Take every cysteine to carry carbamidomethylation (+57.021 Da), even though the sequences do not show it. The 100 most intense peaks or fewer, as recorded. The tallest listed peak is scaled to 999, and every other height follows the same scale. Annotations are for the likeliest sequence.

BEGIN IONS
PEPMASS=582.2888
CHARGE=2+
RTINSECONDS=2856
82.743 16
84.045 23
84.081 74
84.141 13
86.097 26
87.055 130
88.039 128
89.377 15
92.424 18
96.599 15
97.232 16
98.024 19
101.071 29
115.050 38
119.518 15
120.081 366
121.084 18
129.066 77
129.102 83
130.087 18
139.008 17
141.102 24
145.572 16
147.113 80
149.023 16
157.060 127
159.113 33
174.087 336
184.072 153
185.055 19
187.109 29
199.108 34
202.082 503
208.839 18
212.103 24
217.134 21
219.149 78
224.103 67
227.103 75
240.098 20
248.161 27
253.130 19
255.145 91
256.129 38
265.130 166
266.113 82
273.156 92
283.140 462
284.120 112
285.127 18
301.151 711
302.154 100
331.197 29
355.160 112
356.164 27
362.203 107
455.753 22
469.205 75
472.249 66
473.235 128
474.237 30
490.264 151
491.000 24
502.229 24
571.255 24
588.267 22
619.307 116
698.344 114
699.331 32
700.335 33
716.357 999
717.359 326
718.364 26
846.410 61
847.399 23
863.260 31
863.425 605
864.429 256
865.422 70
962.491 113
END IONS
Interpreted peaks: y1 = 147.113, y2 = 248.161, y3 = 362.203, y4 = 490.264, y5 = 619.307, y6 = 716.357, y7 = 863.425, y8 = 962.491, b2 = 202.082, b3 = 301.151, y1-H2O = 129.102, y1-NH3 = 130.087, y4-H2O = 472.249, y4-NH3 = 473.235, y6-H2O = 698.344, y6-NH3 = 699.331, b2-H2O = 184.072, b2-NH3 = 185.055, b3-H2O = 283.140, a1 = 87.055, a2 = 174.087, a3 = 273.156, internal SV-CO = 159.113, internal SV = 187.109, internal PE-CO = 199.108, internal PE = 227.103, internal PEQ = 355.160, internal PEQN = 469.205, internal FPEQ = 502.229, E-H2O immonium = 84.045, K-NH3 immonium = 84.081, Q immonium = 101.071, F immonium = 120.081, F immonium isotope = 121.084, b3 isotope = 302.154, internal PEQ isotope = 356.164, y4-NH3 isotope = 474.237, y6 isotope = 717.359, y6 2nd isotope = 718.364, y7 isotope = 864.429
Proposed sequence: NSVFPEQNTK
Certainty: 99%
PTMs: none | Chemical formula: C50H78N14O18 | Calculated mass: 1162.5619 Da | Precursor mass error: +1.0 ppm | Share of listed intensity explained: 80% | Bonds covered: 8 of 9 | Species: Helicobacter pylori | Residues the ladder does not order: N1-S2

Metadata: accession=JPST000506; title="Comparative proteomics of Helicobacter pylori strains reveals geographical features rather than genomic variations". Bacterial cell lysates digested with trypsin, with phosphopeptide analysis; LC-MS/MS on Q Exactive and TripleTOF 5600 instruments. Recorded for this sample: organism: Helicobacter pylori. The proteins had been digested by trypsin.